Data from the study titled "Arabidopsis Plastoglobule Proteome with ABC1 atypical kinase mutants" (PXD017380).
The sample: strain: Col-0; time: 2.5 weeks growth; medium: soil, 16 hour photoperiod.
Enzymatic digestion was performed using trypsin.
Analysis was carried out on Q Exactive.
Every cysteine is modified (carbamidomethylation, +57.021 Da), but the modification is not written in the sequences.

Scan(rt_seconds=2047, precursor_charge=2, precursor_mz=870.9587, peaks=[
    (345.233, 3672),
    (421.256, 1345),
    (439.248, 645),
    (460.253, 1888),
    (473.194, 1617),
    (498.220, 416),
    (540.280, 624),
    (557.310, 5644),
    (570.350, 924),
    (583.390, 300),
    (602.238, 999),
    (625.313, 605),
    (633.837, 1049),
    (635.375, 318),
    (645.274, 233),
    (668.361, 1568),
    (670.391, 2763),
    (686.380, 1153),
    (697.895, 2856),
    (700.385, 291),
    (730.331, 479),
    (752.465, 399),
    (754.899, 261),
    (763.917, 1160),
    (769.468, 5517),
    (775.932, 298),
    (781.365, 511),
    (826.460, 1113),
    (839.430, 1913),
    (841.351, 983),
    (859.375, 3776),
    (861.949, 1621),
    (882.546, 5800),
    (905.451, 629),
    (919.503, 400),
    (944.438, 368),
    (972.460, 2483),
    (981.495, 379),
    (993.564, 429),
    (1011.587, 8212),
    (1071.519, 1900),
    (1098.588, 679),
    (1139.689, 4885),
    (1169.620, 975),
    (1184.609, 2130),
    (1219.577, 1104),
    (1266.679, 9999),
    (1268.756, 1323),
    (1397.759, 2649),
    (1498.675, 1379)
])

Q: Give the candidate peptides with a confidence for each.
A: DVEEEKEIVLPN[Deamidated]GIR
ID confidence: firm
Could also be: none in contention

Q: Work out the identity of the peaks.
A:
* 345.233 = y3
* 460.253 = y4
* 473.194 = b4
* 540.280 = y5-NH3
* 557.310 = y5
* 570.350 = y10²⁺
* 602.238 = b5
* 670.391 = y6
* 730.331 = b6
* 754.899 = y13-H2O²⁺
* 763.917 = y13²⁺
* 769.468 = y7
* 841.351 = b7-H2O
* 859.375 = b7
* 861.949 = prec-H2O²⁺
* 882.546 = y8
* 972.460 = b8
* 993.564 = y9-H2O
* 1011.587 = y9
* 1071.519 = b9
* 1139.689 = y10
* 1184.609 = b10
* 1397.759 = y12

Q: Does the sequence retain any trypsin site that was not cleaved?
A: The number of missed sites is 1: after K6.

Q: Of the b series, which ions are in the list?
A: b4, b5, b6, b7, b8, b9 and b10.

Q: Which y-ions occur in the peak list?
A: y3, y4, y5, y6, y7, y8, y9, y10, y12 and y13.